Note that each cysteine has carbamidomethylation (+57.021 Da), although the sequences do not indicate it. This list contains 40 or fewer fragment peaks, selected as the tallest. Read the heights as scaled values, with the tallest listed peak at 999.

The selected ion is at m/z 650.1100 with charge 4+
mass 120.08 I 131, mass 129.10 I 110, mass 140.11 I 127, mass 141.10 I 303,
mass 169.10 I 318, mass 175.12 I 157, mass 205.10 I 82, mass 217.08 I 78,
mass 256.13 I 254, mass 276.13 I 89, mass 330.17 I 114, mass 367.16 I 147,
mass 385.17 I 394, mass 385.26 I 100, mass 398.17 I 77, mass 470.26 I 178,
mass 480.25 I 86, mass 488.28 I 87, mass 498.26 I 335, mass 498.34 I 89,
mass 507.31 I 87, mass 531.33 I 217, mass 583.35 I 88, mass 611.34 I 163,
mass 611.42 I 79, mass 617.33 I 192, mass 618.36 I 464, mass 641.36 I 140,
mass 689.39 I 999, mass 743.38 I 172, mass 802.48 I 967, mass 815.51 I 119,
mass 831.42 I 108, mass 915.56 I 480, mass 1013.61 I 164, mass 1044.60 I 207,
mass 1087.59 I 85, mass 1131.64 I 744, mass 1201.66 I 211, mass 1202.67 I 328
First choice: THLSLSHNPEQK(prop)GVPTGFILPIR - less likely
Annotation:
mass 120.08 I 131 ion imm. F, mass 129.10 I 110 ion unassigned, mass 140.11 I 127 ion unassigned, mass 141.10 I 303 ion unassigned,
mass 169.10 I 318 ion unassigned, mass 175.12 I 157 ion y1, mass 205.10 I 82 ion unassigned, mass 217.08 I 78 ion unassigned,
mass 256.13 I 254 ion unassigned, mass 276.13 I 89 ion unassigned, mass 330.17 I 114 ion unassigned, mass 367.16 I 147 ion unassigned,
mass 385.17 I 394 ion unassigned, mass 385.26 I 100 ion y3, mass 398.17 I 77 ion unassigned, mass 470.26 I 178 ion unassigned,
mass 480.25 I 86 ion unassigned, mass 488.28 I 87 ion unassigned, mass 498.26 I 335 ion unassigned, mass 498.34 I 89 ion y4,
mass 507.31 I 87 ion y9++, mass 531.33 I 217 ion unassigned, mass 583.35 I 88 ion unassigned, mass 611.34 I 163 ion unassigned,
mass 611.42 I 79 ion y5, mass 617.33 I 192 ion unassigned, mass 618.36 I 464 ion unassigned, mass 641.36 I 140 ion unassigned,
mass 689.39 I 999 ion unassigned, mass 743.38 I 172 ion b13++, mass 802.48 I 967 ion unassigned, mass 815.51 I 119 ion y7,
mass 831.42 I 108 ion unassigned, mass 915.56 I 480 ion unassigned, mass 1013.61 I 164 ion y9, mass 1044.60 I 207 ion unassigned,
mass 1087.59 I 85 ion unassigned, mass 1131.64 I 744 ion unassigned, mass 1201.66 I 211 ion unassigned, mass 1202.67 I 328 ion unassigned

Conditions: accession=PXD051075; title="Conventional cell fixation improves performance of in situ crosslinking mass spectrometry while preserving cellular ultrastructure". Species in the dataset: Escherichia coli and Homo sapiens. Sample details: strain: A549; material: cells; treatment: 4% formaldehyde fixation; dose: 1 mM labeling reagent; time: 30 min labeling; medium: Ham's F-12K with 10% FBS. Proteolysis was carried out with trypsin. The peptide ions were fragmented by HCD; the mass spectrometer was Orbitrap Eclipse.